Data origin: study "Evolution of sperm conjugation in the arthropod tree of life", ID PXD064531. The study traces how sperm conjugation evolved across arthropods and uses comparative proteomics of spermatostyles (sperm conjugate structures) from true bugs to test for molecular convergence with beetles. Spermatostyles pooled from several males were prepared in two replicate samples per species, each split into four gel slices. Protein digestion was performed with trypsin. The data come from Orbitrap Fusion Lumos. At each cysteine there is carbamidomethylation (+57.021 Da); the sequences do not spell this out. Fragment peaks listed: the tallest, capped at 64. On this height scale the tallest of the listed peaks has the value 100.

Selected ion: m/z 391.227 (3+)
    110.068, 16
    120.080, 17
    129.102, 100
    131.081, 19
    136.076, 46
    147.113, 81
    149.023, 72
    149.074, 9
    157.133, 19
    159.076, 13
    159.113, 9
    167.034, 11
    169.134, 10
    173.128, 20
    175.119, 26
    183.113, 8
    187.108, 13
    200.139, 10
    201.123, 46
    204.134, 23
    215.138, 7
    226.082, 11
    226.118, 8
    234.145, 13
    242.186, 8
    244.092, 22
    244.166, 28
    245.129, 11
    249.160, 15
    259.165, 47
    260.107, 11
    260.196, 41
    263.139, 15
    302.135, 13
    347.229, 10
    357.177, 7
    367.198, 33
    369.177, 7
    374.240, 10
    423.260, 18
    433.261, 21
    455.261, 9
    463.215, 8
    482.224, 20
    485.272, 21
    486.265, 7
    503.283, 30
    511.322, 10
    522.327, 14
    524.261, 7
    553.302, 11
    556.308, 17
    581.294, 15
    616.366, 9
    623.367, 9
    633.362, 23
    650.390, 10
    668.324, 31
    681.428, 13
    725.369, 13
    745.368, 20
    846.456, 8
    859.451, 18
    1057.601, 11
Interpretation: ALKNEIENLK
Confidence in the match: 0.98
Modifications: none | Formula: C51H90N14O17 | Monoisotopic mass: 1170.6608 Da | Matched intensity: 29% | Bonds covered: 6 of 9 | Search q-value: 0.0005 | Protein match: Uncharacterized protein (g.30735, A0A1B6FGM1) | Position in protein: 30-39
Peak assignments: 129.102 -> y1-H2O; 147.113 -> y1; 260.196 -> y2; 503.283 -> y4; 485.272 -> y4-H2O; 157.133 -> a2; 859.451 -> y7; 556.308 -> b5; 374.240 -> y3; 616.366 -> y5; 242.186 -> y2-H2O; 357.177 -> NEI internal